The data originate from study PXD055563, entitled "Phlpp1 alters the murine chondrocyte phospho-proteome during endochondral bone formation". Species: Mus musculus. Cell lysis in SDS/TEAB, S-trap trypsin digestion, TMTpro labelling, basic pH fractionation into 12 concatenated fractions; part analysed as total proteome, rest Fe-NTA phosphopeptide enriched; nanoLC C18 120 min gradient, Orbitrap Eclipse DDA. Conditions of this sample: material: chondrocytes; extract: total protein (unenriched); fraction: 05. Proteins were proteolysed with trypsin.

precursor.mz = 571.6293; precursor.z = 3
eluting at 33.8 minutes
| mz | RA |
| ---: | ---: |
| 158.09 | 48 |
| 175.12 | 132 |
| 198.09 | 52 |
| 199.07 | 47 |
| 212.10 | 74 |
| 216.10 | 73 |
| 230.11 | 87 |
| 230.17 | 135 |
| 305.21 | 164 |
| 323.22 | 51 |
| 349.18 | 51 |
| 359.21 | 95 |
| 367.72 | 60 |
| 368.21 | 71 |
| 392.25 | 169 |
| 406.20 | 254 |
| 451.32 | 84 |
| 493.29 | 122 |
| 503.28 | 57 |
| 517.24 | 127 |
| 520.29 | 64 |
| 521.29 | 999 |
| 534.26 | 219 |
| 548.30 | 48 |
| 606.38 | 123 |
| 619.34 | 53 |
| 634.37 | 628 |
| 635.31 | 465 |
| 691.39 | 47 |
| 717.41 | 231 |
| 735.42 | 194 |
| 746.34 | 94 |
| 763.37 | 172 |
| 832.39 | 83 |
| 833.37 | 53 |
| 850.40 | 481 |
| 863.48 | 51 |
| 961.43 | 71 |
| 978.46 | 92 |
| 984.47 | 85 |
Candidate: [TMTpro]-SELTQSQTQGSSR (confident, 99%)
Molecular formula: C62[13C]7H118N20[15N]2O28
Protein: Thyroid hormone receptor interactor 11 (Trip11, B2RY51)
Taxon: Mus musculus
Precursor neutral mass: 1711.866 Da
Residues the ladder does not order: none
Peak labels: 175.12 = y1, 349.18 = y3, 406.20 = y4, 534.26 = y5, 635.31 = y6, 763.37 = y7, 850.40 = y8, 978.46 = y9, 392.25 = b1, 521.29 = b2, 634.37 = b3, 735.42 = b4, 863.48 = b5, 158.09 = y1-NH3, 517.24 = y5-NH3, 746.34 = y7-NH3, 832.39 = y8-H2O, 833.37 = y8-NH3, 961.43 = y9-NH3, 503.28 = b2-H2O, 717.41 = b4-H2O, 493.29 = a2, 606.38 = a3, 198.09 = int. QS-H2O, 212.10 = int. TQ-H2O, 216.10 = int. QS, 230.11 = int. TQ, 305.21 = intact tag